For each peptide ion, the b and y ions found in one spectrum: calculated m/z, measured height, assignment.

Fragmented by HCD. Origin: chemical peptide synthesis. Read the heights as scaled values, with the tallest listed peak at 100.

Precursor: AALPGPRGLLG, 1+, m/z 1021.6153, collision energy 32
[256.166, 23%] [b3]
[612.383, 29%] [y6]
[663.394, 68%] [b7]
[720.415, 19%] [b8]
[766.457, 100%] [y8]
[833.499, 16%] [b9]
[879.541, 16%] [y9]
[946.583, 48%] [b10]

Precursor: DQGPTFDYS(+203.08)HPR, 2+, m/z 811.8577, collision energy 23
[244.093, 32%] [b2]
[272.172, 57%] [y2]
[301.114, 23%] [b3]
[409.231, 10%] [y3]
[646.283, 11%] [b6]
[661.804, 45%] [y9²⁺]
[690.315, 100%] [y10²⁺]
[699.342, 8%] [y4]
[754.344, 40%] [y11²⁺]
[761.310, 11%] [b7]
[862.405, 29%] [y5]
[977.432, 43%] [y6]
[1124.501, 18%] [y7]
[1322.601, 10%] [y9]
[1379.623, 24%] [y10]

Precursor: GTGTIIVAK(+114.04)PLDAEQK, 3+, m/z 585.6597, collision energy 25
[147.113, 2%] [y1]
[159.076, 12%] [b2]
[275.171, 3%] [y2]
[317.146, 7%] [b4]
[400.711, 28%] [y7²⁺]
[404.214, 1%] [y3]
[430.230, 4%] [b5]
[475.251, 5%] [y4]
[478.282, 1%] [b9²⁺]
[521.780, 19%] [y8²⁺]
[543.314, 2%] [b6]
[557.299, 17%] [y9²⁺]
[590.278, 9%] [y5]
[606.833, 22%] [y10²⁺]
[642.382, 1%] [b7]
[663.375, 33%] [y11²⁺]
[703.362, 6%] [y6]
[713.419, 3%] [b8]
[719.917, 11%] [y12²⁺]
[770.441, 4%] [y13²⁺]
[798.951, 30%] [y14²⁺]
[800.415, 100%] [y7]
[955.557, 4%] [b9]
[1042.553, 6%] [y8]
[1113.590, 11%] [y9]
[1212.658, 7%] [y10]

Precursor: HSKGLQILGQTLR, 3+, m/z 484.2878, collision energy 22
[382.724, 62%] [b7²⁺]
[439.266, 50%] [b8²⁺]
[574.331, 100%] [y5]
[687.415, 38%] [y6]

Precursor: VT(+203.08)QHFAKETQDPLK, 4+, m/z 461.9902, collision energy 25
[147.113, 22%] [y1]
[260.197, 4%] [y2]
[357.250, 100%] [y3]
[438.566, 1%] [y11³⁺]
[472.277, 6%] [y4]
[479.764, 5%] [y8²⁺]
[481.253, 7%] [y12³⁺]
[588.817, 17%] [y10²⁺]
[600.335, 7%] [y5]
[657.346, 44%] [y11²⁺]
[701.383, 14%] [y6]
[721.375, 43%] [y12²⁺]
[830.425, 12%] [y7]
[1029.557, 3%] [y9]
[1176.626, 3%] [y10]

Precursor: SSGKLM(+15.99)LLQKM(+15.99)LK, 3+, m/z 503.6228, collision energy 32
[147.113, 34%] [y1]
[175.071, 63%] [b2]
[260.197, 15%] [y2]
[268.167, 3%] [y4²⁺]
[310.657, 24%] [b6²⁺]
[332.197, 3%] [y5²⁺]
[360.188, 6%] [b4]
[367.199, 10%] [b7²⁺]
[388.739, 13%] [y6²⁺]
[407.232, 31%] [y3]
[445.281, 9%] [y7²⁺]
[473.272, 17%] [b5]
[518.798, 17%] [y8²⁺]
[535.327, 40%] [y4]
[575.340, 38%] [y9²⁺]
[620.307, 37%] [b6]
[625.336, 5%] [b11²⁺]
[639.388, 21%] [y10²⁺]
[663.386, 68%] [y5]
[667.899, 100%] [y11²⁺]
[711.415, 39%] [y12²⁺]
[733.391, 49%] [b7]
[776.470, 34%] [y6]
[846.475, 7%] [b8]
[889.554, 14%] [y7]
[974.534, 6%] [b9]
[1036.589, 8%] [y8]
[1102.629, 3%] [b10]
[1149.673, 3%] [y9]

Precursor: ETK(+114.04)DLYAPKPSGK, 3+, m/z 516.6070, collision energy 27
[147.113, 4%] [y1]
[204.134, 2%] [y2]
[231.098, 4%] [b2]
[307.187, 44%] [y6²⁺]
[342.706, 28%] [y7²⁺]
[388.219, 44%] [y4]
[424.237, 11%] [y8²⁺]
[480.779, 12%] [y9²⁺]
[516.314, 6%] [y5]
[516.753, 4%] [b8²⁺]
[538.293, 25%] [y10²⁺]
[613.367, 100%] [y6]
[659.362, 21%] [y11²⁺]
[684.404, 32%] [y7]
[701.346, 6%] [b5]
[709.886, 4%] [y12²⁺]
[847.467, 15%] [y8]
[864.410, 4%] [b6]
[960.551, 3%] [y9]

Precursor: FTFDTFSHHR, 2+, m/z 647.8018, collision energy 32
[175.119, 56%] [y1]
[249.123, 69%] [b2]
[312.178, 54%] [y2]
[342.172, 8%] [y5²⁺]
[392.696, 32%] [y6²⁺]
[396.192, 2%] [b3]
[449.237, 35%] [y3]
[450.210, 25%] [y7²⁺]
[511.219, 10%] [b4]
[523.744, 76%] [y8²⁺]
[536.269, 73%] [y4]
[574.268, 57%] [y9²⁺]
[612.266, 5%] [b5]
[683.337, 65%] [y5]
[784.385, 93%] [y6]
[846.367, 1%] [b7]
[899.412, 98%] [y7]
[983.426, 3%] [b8]
[1046.480, 100%] [y8]
[1120.485, 3%] [b9]
[1147.528, 18%] [y9]

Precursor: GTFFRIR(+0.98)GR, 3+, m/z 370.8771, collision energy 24
[159.076, 10%] [b2]
[175.119, 1%] [y1]
[232.140, 2%] [y2]
[329.709, 9%] [y5²⁺]
[403.243, 51%] [y6²⁺]
[468.756, 12%] [b8²⁺]
[476.777, 100%] [y7²⁺]
[502.310, 2%] [y4]

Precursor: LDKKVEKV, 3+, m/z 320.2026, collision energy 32
[118.086, 58%] [y1]
[229.118, 39%] [b2]
[246.181, 100%] [y2]
[357.213, 89%] [b3]
[365.745, 27%] [y6²⁺]
[375.224, 86%] [y3]
[423.258, 36%] [y7²⁺]
[474.292, 39%] [y4]
[485.308, 70%] [b4]
[602.387, 85%] [y5]

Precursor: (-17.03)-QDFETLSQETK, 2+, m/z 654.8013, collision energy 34
[147.113, 31%] [y1]
[227.066, 3%] [b2]
[248.160, 36%] [y2]
[374.135, 25%] [b3]
[377.203, 16%] [y3]
[503.177, 13%] [b4]
[505.262, 12%] [y4]
[592.294, 100%] [y5]
[604.225, 15%] [b5]
[705.378, 49%] [y6]
[806.425, 56%] [y7]
[935.468, 10%] [y8]

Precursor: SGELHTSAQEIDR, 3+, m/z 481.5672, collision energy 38
[145.061, 28%] [b2]
[175.119, 100%] [y1]
[262.627, 2%] [b5²⁺]
[274.103, 10%] [b3]
[290.146, 43%] [y2]
[313.151, 3%] [b6²⁺]
[387.187, 2%] [b4]
[403.230, 67%] [y3]
[524.246, 17%] [b5]
[528.757, 9%] [y9²⁺]
[532.273, 76%] [y4]
[585.299, 2%] [y10²⁺]
[625.294, 18%] [b6]
[660.331, 28%] [y5]
[678.331, 5%] [y12²⁺]
[712.326, 10%] [b7]
[731.368, 17%] [y6]
[783.363, 13%] [b8]
[818.400, 31%] [y7]
[911.422, 4%] [b9]
[919.448, 41%] [y8]
[1040.464, 2%] [b10]
[1056.507, 6%] [y9]

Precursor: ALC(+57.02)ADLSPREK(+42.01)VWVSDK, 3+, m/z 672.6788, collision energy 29
[147.113, 11%] [y1]
[185.128, 24%] [b2]
[262.140, 7%] [y2]
[345.159, 14%] [b3]
[349.172, 23%] [y3]
[448.240, 9%] [y4]
[531.223, 2%] [b5]
[634.320, 9%] [y5]
[643.349, 17%] [y10²⁺]
[686.865, 27%] [y11²⁺]
[733.388, 3%] [y6]
[743.407, 37%] [y12²⁺]
[800.920, 55%] [y13²⁺]
[834.432, 3%] [b14²⁺]
[836.439, 73%] [y14²⁺]
[916.454, 100%] [y15²⁺]

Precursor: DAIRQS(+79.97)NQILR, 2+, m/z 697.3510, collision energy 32
[175.119, 52%] [y1]
[187.071, 6%] [b2]
[288.203, 18%] [y2]
[300.155, 3%] [b3]
[401.287, 11%] [y3]
[456.257, 14%] [b4]
[529.346, 8%] [y4]
[547.777, 6%] [y8²⁺]
[584.315, 8%] [b5]
[604.319, 6%] [y9²⁺]
[639.838, 100%] [y10²⁺]
[643.389, 33%] [y5]
[810.387, 5%] [y6]
[993.415, 8%] [b8]
[1106.499, 8%] [b9]
[1219.583, 8%] [b10]